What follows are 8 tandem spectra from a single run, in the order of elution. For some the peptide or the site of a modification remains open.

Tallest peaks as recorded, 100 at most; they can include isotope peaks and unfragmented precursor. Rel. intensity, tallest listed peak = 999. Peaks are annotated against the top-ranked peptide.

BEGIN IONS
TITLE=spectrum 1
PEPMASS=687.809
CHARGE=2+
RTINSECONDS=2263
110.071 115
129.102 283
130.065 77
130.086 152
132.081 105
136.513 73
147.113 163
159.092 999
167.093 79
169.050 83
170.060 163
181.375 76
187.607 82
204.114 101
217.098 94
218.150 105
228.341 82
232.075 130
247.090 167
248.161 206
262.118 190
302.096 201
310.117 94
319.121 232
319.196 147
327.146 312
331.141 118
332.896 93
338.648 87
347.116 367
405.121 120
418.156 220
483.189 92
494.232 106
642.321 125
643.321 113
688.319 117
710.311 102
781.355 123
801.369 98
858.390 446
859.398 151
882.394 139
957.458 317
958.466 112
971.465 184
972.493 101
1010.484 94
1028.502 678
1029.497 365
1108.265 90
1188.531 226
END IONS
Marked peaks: 147.113 (y1 +K), 248.161 (y2 +T), 319.196 (y3 +A), 642.321 (y5 +H[Carbamidomethyl]E), 858.390 (y7 +SE), 957.458 (y8 +V), 1028.502 (y9 +A), 1188.531 (y10 +C[Carbamidomethyl]), 347.116 (b2 +WC[Carbamidomethyl]), 418.156 (b3 +A), 129.102 (y1-H2O), 130.086 (y1-NH3), 1010.484 (y9-H2O), 319.121 (a2), 232.075 (int C[Carbamidomethyl]A), 331.141 (int C[Carbamidomethyl]AV), 110.071 (imm. H), 159.092 (imm. W), 859.398 (y7 iso1), 958.466 (y8 iso1), 1029.497 (y9 iso1)
Match: WC[Carbamidomethyl]AVSEH[Carbamidomethyl]EATK (0.60); else WC[Carbamidomethyl]AVSEHE[Carbamidomethyl]ATK (0.10)
The doubt is over which residue is modified.

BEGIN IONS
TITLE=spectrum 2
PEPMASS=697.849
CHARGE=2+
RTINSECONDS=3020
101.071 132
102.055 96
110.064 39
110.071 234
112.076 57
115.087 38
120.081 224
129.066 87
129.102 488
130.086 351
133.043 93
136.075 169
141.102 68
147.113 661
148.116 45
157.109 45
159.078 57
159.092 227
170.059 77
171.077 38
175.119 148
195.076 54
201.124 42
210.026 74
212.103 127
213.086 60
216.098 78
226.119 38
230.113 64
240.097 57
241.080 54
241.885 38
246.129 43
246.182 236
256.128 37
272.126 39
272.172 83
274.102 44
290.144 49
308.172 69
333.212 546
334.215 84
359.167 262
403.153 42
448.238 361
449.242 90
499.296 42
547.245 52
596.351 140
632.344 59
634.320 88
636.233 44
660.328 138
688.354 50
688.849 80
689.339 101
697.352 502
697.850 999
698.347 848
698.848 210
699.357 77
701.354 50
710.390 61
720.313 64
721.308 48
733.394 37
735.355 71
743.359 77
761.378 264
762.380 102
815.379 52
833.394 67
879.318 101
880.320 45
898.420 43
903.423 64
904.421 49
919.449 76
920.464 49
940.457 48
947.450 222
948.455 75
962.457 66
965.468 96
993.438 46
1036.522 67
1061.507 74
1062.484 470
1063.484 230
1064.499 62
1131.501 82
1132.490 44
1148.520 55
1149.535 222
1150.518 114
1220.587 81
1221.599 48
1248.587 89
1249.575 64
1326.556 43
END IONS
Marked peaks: 147.113 (y1 +K), 246.182 (y2 +V), 333.212 (y3 +S), 448.238 (y4 +N[Deamidated]), 634.320 (y5 +W), 735.355 (y6 +T), 1036.522 (y9 +TSL), 359.167 (b3 +RSD), 547.245 (b5 +TS), 660.328 (b6 +L), 761.378 (b7 +T), 947.450 (b8 +W), 1062.484 (b9 +N[Deamidated]), 1149.535 (b10 +S), 1248.587 (b11 +V), 129.102 (y1-H2O), 130.086 (y1-NH3), 1220.587 (y11-H2O), 743.359 (b7-H2O), 1131.501 (b10-H2O), 1132.490 (b10-NH3), 688.849 (parent-H2O 2+), 689.339 (parent-NH3 2+), 697.850 (parent 2+), 201.124 (int SL), 159.092 (imm. W), 148.116 (y1 iso1), 334.215 (y3 iso1), 449.242 (y4 iso1), 698.347 (parent 2+ iso1), 698.848 (parent 2+ iso2), 762.380 (b7 iso1), 948.455 (b8 iso1), 1063.484 (b9 iso1), 1221.599 (y11-H2O iso1)
Match: RSDTSLTWN[Deamidated]SVK (0.99)

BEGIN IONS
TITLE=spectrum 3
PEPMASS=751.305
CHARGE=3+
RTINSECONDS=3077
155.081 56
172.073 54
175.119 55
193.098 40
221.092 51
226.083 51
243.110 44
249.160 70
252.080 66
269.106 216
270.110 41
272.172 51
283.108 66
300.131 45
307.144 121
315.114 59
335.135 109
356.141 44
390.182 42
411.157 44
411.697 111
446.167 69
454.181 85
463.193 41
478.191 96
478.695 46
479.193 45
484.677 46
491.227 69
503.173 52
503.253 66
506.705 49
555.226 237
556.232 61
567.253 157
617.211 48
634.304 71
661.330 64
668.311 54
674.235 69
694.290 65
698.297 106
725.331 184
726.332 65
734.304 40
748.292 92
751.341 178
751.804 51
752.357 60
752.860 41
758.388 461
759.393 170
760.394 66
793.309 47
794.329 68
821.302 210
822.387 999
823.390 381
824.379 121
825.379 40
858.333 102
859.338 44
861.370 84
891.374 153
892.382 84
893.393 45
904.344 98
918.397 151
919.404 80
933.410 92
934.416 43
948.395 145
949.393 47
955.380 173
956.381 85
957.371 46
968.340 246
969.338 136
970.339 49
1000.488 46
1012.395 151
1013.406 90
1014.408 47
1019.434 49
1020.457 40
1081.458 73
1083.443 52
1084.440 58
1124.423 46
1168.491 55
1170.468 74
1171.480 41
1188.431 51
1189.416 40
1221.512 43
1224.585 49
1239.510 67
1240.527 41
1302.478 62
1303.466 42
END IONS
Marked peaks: 307.144 (y2 +C[Carbamidomethyl]K), 454.181 (y3 +M[Oxidation]), 555.226 (y4 +T), 668.311 (y5 +L), 725.331 (y6 +G), 822.387 (y7 +P), 411.697 (y7 2+), 269.106 (b2 +MH), 356.141 (b3 +S), 968.340 (b8), 484.677 (b8 2+), 1188.431 (b10 +YG), 1302.478 (b11 +N), 390.182 (y3-CH4SO), 491.227 (y4-CH4SO), 758.388 (y7-CH4SO), 933.410 (y8-NH3), 1000.488 (y9-CH4SO), 891.374 (b16-NH3 2+), 300.131 (int GNQ), 335.135 (int YGN), 463.193 (int YGNQ), 270.110 (b2 iso1), 556.232 (y4 iso1), 726.332 (y6 iso1), 759.393 (y7-CH4SO iso1), 760.394 (y7-CH4SO iso2), 823.390 (y7 iso1), 934.416 (y8-NH3 iso1), 969.338 (b8 iso1), 970.339 (b8 iso2)
Match: MHSMNGFM[Dioxidation]YGNQPGLTM[Oxidation]C[Carbamidomethyl]K (0.60); else MHSM[Dioxidation]NGFMYGNQPGLTM[Oxidation]C[Carbamidomethyl]K (0.25)
The doubt is over which residue is modified.

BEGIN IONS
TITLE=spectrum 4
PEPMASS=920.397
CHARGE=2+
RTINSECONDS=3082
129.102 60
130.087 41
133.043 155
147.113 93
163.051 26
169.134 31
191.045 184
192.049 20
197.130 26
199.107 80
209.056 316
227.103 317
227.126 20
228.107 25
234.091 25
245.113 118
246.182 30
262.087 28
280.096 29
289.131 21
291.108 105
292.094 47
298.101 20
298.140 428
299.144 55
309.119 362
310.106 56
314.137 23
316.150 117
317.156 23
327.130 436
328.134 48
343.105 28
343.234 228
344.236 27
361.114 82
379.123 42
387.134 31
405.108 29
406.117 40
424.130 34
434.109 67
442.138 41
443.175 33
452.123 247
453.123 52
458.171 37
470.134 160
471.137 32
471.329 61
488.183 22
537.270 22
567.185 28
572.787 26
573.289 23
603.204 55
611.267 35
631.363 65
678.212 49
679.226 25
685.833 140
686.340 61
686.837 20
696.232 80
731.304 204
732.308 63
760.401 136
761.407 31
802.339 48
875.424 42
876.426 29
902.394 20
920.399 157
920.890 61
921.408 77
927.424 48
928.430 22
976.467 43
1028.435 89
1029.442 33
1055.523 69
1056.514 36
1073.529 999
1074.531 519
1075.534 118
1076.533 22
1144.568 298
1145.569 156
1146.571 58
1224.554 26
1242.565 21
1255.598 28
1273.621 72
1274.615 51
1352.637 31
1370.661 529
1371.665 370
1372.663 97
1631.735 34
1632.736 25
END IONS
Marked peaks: 147.113 (y1 +K), 246.182 (y2 +V), 343.234 (y3 +P), 471.329 (y4 +K), 631.363 (y5 +C[Carbamidomethyl]), 760.401 (y6 +E), 875.424 (y7 +D), 976.467 (y8 +T), 1073.529 (y9 +P), 537.270 (y9 2+), 1144.568 (y10 +A), 572.787 (y10 2+), 1273.621 (y11 +E), 1370.661 (y12 +P), 685.833 (y12 2+), 1631.735 (y14 +TC[Carbamidomethyl]), 209.056 (b2 +E[Cation:Na]G), 310.106 (b3 +T), 470.134 (b4 +C[Carbamidomethyl]), 567.185 (b5 +P), 696.232 (b6 +E), 129.102 (y1-H2O), 130.087 (y1-NH3), 1055.523 (y9-H2O), 1255.598 (y11-H2O), 1352.637 (y12-H2O), 191.045 (b2-H2O), 292.094 (b3-H2O), 452.123 (b4-H2O), 678.212 (b6-H2O), 442.138 (a4), 920.399 (parent 2+), 169.134 (int PV-CO), 197.130 (int PV), 199.107 (int PT), 227.103 (int PE), 234.091 (int TC[Carbamidomethyl]-CO), 262.087 (int TC[Carbamidomethyl]), 289.131 (int C[Carbamidomethyl]K), 298.140 (int PEA), 314.137 (int PTD), 387.134 (int C[Carbamidomethyl]PE), 405.108 (int DEC[Carbamidomethyl]), 443.175 (int PTDE), 458.171 (int C[Carbamidomethyl]PEA), 488.183 (int TC[Carbamidomethyl]PE), 603.204 (int PTDEC[Carbamidomethyl]), 611.267 (int PEAPTD), 731.304 (int PTDEC[Carbamidomethyl]K), 133.043 (imm. C(cam)), 192.049 (b2-H2O iso1), 228.107 (int PE iso1), 299.144 (int PEA iso1), 344.236 (y3 iso1), 453.123 (b4-H2O iso1), 471.137 (b4 iso1), 573.289 (y10 2+ iso1), 686.340 (y12 2+ iso1), 686.837 (y12 2+ iso2), 732.308 (int PTDEC[Carbamidomethyl]K iso1), 761.407 (y6 iso1), 876.426 (y7 iso1), 1074.531 (y9 iso1), 1075.534 (y9 iso2), 1076.533 (y9 iso3), 1145.569 (y10 iso1), 1146.571 (y10 iso2), 1274.615 (y11 iso1), 1371.665 (y12 iso1), 1372.663 (y12 iso2), 1632.736 (y14 iso1)
Match: EGTC[Carbamidomethyl]PEAPTDEC[Carbamidomethyl]KPVK and a sodium ion in place of a proton (+21.982 Da), position not fixed by the fragments (0.90)

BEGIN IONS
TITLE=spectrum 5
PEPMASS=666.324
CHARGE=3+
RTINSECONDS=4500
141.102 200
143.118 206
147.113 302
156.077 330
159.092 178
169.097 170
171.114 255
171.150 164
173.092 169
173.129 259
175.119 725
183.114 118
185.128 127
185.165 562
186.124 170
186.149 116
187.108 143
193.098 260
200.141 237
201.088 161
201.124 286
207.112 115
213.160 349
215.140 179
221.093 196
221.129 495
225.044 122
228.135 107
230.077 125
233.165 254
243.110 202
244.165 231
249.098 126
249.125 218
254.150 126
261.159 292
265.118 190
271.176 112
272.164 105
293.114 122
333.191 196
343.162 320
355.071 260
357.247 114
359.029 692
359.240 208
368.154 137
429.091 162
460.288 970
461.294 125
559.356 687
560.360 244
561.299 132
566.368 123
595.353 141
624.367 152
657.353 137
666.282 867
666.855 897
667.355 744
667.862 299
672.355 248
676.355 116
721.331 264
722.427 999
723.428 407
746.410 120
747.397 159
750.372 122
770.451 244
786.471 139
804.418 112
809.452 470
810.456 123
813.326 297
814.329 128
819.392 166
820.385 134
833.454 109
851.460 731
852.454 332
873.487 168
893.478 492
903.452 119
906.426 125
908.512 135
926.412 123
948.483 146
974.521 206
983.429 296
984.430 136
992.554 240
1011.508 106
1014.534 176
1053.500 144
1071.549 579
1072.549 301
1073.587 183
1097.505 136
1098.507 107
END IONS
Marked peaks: 175.119 (y1 +R), 359.240 (y3 +AI), 460.288 (y4 +T), 559.356 (y5 +V), 722.427 (y6 +Y), 851.460 (y7 +E), 1014.534 (y8 +Y), 1071.549 (y9 +G), 813.326 (b6), 926.412 (b7 +L), 983.429 (b8 +G), 271.176 (y2-NH3), 833.454 (y7-H2O), 461.294 (y4 iso1), 560.360 (y5 iso1), 723.428 (y6 iso1), 814.329 (b6 iso1), 984.430 (b8 iso1), 1072.549 (y9 iso1)
Match: M[Oxidation]DAK[Carbamidomethyl]MYLGYEYVTAIR (0.40); else M[Oxidation]DAKM[Carbamidomethyl]YLGYEYVTAIR (0.10); else [Carbamidomethyl]-MDAKM[Oxidation]YLGYEYVTAIR (0.10); else M[Oxidation]D[Carbamidomethyl]AKMYLGYEYVTAIR (0.05)
The doubt is over which residue is modified.

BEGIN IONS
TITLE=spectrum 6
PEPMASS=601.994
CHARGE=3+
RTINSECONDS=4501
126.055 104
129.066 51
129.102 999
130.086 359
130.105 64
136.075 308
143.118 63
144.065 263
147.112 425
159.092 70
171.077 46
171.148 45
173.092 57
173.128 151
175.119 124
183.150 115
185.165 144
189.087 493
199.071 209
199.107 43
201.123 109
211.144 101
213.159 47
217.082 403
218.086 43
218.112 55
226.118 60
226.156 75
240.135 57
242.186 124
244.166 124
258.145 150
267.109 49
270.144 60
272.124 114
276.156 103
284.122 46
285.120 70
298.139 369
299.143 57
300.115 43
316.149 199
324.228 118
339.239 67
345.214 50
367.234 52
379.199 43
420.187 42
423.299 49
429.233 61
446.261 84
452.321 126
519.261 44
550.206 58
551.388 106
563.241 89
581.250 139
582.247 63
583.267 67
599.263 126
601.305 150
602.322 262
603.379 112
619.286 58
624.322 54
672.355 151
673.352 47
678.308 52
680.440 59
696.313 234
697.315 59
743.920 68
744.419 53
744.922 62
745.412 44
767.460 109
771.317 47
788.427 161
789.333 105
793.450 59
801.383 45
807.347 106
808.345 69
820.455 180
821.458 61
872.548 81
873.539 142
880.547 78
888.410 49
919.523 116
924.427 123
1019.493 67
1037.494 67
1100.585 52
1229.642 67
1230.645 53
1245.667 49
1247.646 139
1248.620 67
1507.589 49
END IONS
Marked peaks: 147.112 (y1 +K), 276.156 (y2 +E), 446.261 (y4 +GL), 599.263 (y5 +E[Cation:Al]), 696.313 (y6 +P), 924.427 (y8 +VE), 1037.494 (y9 +L), 519.261 (y9 2+), 1247.646 (y11 +PL), 624.322 (y11 2+), 217.082 (b2 +DT), 316.149 (b3 +V), 429.233 (b4 +I), 767.460 (b7 +KPL), 880.547 (b8 +L), 129.102 (y1-H2O), 130.086 (y1-NH3), 258.145 (y2-H2O), 581.250 (y5-H2O), 678.308 (y6-H2O), 807.347 (y7-H2O), 1019.493 (y9-H2O), 1229.642 (y11-H2O), 199.071 (b2-H2O), 298.139 (b3-H2O), 189.087 (a2), 324.228 (int PLL), 339.239 (int IKP), 452.321 (int IKPL), 550.206 (int PE[Cation:Al]GLE), 130.105 (y1-H2O iso1), 218.086 (b2 iso1), 299.143 (b3-H2O iso1), 697.315 (y6 iso1), 808.345 (y7-H2O iso1), 1230.645 (y11-H2O iso1)
Match: DTVIKPLLVEPEGLEK with an aluminium ion in place of three protons (+23.958 Da) (unlocalised) (0.90)

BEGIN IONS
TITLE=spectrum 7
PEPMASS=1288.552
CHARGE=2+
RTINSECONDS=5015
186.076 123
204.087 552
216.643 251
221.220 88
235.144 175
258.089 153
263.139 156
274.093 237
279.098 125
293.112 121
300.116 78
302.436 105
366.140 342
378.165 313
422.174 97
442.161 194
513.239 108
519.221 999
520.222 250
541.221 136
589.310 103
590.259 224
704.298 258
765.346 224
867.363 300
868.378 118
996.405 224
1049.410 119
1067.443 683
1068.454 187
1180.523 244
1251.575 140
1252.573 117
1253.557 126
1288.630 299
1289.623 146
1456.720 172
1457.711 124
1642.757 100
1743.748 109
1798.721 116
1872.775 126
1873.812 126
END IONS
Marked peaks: 422.174 (y3 +C[Carbamidomethyl]S[Formyl]K), 519.221 (y4 +P), 590.259 (y5 +A), 867.363 (y7 +YN), 996.405 (y8 +E), 1067.443 (y9 +A), 1180.523 (y10 +I), 1251.575 (y11 +A), 1743.748 (y15), 263.139 (b2 +VY), 378.165 (b3 +D), 541.221 (b4 +Y), 704.298 (b5 +Y), 1049.410 (b8 +ETD), 1872.775 (b15), 235.144 (a2), 258.089 (int PC[Carbamidomethyl]), 279.098 (int YD), 293.112 (int YE), 442.161 (int YDY), 520.222 (y4 iso1), 1068.454 (y9 iso1), 1252.573 (y11 iso1)
Match: VYDYYETDEFAIAEYNAPC[Carbamidomethyl]S[Formyl]K (0.90)

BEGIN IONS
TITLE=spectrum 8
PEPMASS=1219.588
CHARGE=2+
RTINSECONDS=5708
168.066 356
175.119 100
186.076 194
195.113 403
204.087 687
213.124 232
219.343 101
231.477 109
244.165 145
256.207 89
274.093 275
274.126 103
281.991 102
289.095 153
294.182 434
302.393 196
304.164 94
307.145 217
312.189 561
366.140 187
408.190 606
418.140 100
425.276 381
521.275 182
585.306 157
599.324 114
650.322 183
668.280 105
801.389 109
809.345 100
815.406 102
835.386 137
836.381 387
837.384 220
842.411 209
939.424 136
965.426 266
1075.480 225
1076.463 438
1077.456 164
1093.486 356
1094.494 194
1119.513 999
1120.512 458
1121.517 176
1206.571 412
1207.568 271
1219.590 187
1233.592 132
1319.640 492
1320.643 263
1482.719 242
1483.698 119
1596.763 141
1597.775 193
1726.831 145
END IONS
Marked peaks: 307.145 (y2 +C[Carbamidomethyl]K), 408.190 (y3 +T), 521.275 (y4 +I), 650.322 (y5 +E), 836.381 (y7 +GE), 965.426 (y8 +E), 1093.486 (y9 +Q), 1206.571 (y10 +I), 1319.640 (y11 +L), 1482.719 (y12 +Y), 1596.763 (y13 +N), 213.124 (b2 +[Delta:H(2)C(2)]-VS), 312.189 (b3 +V), 425.276 (b4 +L), 585.306 (b5 +C[Carbamidomethyl]), 842.411 (b7 +QE), 1119.513 (b9 +NY), 1075.480 (y9-H2O), 1076.463 (y9-NH3), 195.113 (b2-H2O), 294.182 (b3-H2O), 939.424 (b8-NH3), 1219.590 (parent 2+), 289.095 (int C[Carbamidomethyl]Q), 418.140 (int C[Carbamidomethyl]QE), 837.384 (y7 iso1), 1094.494 (y9 iso1), 1120.512 (b9 iso1), 1121.517 (b9 iso2), 1207.568 (y10 iso1), 1320.643 (y11 iso1), 1597.775 (y13 iso1)
Match: [Delta:H(2)C(2)]-VSVLC[Carbamidomethyl]QENYLIQEGEEITC[Carbamidomethyl]K (0.90)

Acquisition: Sample source (organism): Homo sapiens. Human fingertip amputations were treated with a silicone finger cap with a reservoir from which wound fluid was collected at regular intervals during regeneration. Wound fluid proteomes were profiled by gel-based LC-MS/MS to characterize four clinically defined regeneration phases (coagulation, hypergranulation, proliferation, epithelialization). Each wound fluid sample was separated on a gel and cut into several regions that were measured separately. Wound fluid proteins separated by gel; gel regions excised, reduced, alkylated, in-gel trypsin digested; retention time peptide standards spiked; nano-LC with trap column, 90 min gradient; Q Exactive HF data-dependent acquisition, label-free. Sample details: material: wound fluid; clinical group: fingertip amputation wound; treatment: silicone finger cap. Proteolytic enzyme: trypsin. Which instrument? Q Exactive HF.